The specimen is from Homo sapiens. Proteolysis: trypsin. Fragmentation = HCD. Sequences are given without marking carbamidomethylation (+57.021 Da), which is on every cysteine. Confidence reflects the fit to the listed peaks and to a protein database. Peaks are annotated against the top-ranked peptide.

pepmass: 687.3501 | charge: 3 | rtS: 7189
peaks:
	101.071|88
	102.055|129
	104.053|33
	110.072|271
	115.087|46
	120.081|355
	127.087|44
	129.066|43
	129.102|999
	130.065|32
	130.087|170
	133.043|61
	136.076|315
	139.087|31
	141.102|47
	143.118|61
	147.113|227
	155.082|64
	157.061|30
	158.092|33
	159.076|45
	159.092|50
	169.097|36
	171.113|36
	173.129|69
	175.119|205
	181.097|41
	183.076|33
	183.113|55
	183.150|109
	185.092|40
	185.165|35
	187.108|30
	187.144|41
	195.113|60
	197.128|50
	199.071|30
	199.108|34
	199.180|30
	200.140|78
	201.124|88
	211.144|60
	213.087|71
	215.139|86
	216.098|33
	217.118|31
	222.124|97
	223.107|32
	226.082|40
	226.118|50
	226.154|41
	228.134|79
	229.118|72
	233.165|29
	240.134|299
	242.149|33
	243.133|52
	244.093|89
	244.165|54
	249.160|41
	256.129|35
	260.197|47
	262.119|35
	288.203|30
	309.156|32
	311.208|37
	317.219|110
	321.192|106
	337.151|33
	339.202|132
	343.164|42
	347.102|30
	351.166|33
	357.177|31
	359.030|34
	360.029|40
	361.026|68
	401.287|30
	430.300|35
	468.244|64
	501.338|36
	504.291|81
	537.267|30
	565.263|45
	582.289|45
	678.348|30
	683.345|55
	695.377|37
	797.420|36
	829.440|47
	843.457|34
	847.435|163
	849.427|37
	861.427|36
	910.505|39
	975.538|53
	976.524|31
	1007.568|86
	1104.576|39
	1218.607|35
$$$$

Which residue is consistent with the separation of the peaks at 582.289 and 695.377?
For a gap of 113.088, the match is leucine or isoleucine (L/I), with residue mass 113.084.

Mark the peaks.
129.102 (y_1-H2O), 120.081 (F immonium), 240.134 (b_2), 147.113 (y_1), 130.087 (y_1-NH3), 847.435 (y_8), 339.202 (b_3), 102.055 (E immonium), 317.219 (y_3), 321.192 (b_3-H2O), 222.124 (b_2-H2O), 101.071 (Q immonium), 468.244 (b_4), 133.043 (C(cam) immonium), 683.345 (y_12++), 975.538 (y_9), 260.197 (y_2), 565.263 (b_5-NH3), 582.289 (b_5), 343.164 (VEN internal), 1104.576 (y_10), 695.377 (b_6), 311.208 (a_3), 861.427 (y_15++), 501.338 (y_5), 430.300 (y_4), 1218.607 (y_11), 242.149 (ALG internal), 223.107 (b_2-NH3), 357.177 (ENL internal), 678.348 (b_6-NH3), 347.102 (CGE internal)

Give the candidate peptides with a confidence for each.
* [Gln->pyro-Glu]-QKVENLFNEKCGEALGLK (90%)

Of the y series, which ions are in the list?
y1, y2, y3, y4, y5, y8, y9, y10, y11, y12 and y15.

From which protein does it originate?
General transcription factor II-I (GTF2I, P78347), residues 735 to 752.

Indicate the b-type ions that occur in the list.
b2, b3, b4, b5 and b6.

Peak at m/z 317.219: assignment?
The m/z 317.219 peak is y_3, meaning the last 3 residues (GLK), charge 1+.